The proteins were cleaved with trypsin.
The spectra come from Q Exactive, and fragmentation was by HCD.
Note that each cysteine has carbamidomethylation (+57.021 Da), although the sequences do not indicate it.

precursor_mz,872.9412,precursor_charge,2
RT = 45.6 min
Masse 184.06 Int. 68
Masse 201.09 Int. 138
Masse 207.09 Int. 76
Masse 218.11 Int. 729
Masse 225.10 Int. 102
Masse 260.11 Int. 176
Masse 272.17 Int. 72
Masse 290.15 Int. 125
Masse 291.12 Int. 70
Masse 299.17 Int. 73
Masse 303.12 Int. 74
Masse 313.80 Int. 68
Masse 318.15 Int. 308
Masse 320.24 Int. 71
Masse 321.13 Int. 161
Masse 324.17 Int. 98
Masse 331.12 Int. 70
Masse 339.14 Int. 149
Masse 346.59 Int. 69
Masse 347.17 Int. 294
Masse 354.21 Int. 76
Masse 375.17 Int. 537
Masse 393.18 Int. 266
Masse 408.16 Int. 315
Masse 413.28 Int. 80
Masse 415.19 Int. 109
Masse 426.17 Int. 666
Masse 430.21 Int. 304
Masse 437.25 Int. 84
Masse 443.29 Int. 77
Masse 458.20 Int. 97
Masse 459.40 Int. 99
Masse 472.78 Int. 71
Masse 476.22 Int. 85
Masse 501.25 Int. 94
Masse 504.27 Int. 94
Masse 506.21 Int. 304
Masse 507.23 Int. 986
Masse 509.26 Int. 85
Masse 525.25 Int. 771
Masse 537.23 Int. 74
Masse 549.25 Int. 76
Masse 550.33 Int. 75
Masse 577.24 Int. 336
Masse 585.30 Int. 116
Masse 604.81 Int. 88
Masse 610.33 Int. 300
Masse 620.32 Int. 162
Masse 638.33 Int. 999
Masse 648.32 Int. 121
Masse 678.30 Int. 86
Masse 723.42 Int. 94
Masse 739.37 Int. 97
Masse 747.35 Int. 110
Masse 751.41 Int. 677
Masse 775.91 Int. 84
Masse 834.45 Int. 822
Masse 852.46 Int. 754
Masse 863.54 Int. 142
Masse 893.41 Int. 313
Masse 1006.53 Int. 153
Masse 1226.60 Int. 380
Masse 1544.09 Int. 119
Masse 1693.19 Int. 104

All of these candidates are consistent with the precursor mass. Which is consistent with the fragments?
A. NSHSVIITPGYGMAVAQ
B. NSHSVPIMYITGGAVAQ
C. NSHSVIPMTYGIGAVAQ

NSHSVIITPGYGMAVAQ, listed as A. Counting the matched b and y ions gives 11 for A, 4 for B and 5 for C.

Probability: 99%
Fragment matches: 218.11: y2 +AQ | 893.41: y9 | 339.14: b3 +NSH | 426.17: b4 +S | 525.25: b5 +V | 638.33: b6 +I | 751.41: b7 +I | 852.46: b8 +T | 1006.53: b10 +PG | 585.30: b11++ +Y | 1226.60: b12 +G | 201.09: y2-NH3 | 299.17: y3-H2O | 321.13: b3-H2O | 408.16: b4-H2O | 507.23: b5-H2O | 620.32: b6-H2O | 834.45: b8-H2O | 604.81: b12-H2O++ | 610.33: a6 | 723.42: a7 | 207.09: int. SH-H2O | 225.10: int. SH | 260.11: int. GMA | 318.15: int. PGY | 324.17: int. HSV | 375.17: int. PGYG | 413.28: int. SVII | 437.25: int. HSVI | 506.21: int. PGYGM | 577.24: int. PGYGMA